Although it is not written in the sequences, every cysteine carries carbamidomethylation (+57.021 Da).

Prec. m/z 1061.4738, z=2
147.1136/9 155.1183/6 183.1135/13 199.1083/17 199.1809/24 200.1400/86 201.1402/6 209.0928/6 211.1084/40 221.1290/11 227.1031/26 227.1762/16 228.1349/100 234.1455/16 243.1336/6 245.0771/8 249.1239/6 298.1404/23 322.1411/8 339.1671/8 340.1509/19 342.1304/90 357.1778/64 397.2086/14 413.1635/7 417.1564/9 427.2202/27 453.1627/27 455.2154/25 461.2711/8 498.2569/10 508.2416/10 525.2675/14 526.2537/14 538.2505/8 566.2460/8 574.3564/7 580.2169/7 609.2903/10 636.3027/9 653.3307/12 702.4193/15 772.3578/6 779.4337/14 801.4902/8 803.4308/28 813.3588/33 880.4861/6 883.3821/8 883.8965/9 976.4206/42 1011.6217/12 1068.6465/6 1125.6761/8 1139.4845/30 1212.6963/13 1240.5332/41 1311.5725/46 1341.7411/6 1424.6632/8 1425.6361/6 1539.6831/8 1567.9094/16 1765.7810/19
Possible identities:
1) NLEPEDIATYYCQQYSK 0.99
Calculated mass: 2120.9361 Da
Precursor mass error: -1.4 ppm
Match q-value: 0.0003
Peptide ends: one end was not made by the enzyme
Assignments: b2 228.1349; internal PED 342.1304; a2 200.1400; b3 357.1778; y10 1311.5725; y7 976.4206; y9 1240.5332; b2-NH3 211.1084; y6 813.3588; y8 1139.4845; internal EP 227.1031; internal PEDI 455.2154; y14 1765.7810; b3-NH3 340.1509; internal EP-CO 199.1083; y2 234.1455; y4 525.2675; internal PEDIA 526.2537; y3 397.2086; y5 653.3307; y4-NH3 508.2416; y1 147.1136; y5-NH3 636.3027; internal CQQ 417.1564; internal ED 245.0771; b5-NH3 566.2460; y11 1424.6632; b3-H2O 339.1671; y12 1539.6831; internal YCQQ 580.2169; internal LE 243.1336; internal EP-H2O 209.0928

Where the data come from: Digested with trypsin. For these measurements the instrument was Q Exactive HF and fragmentation was done by HCD.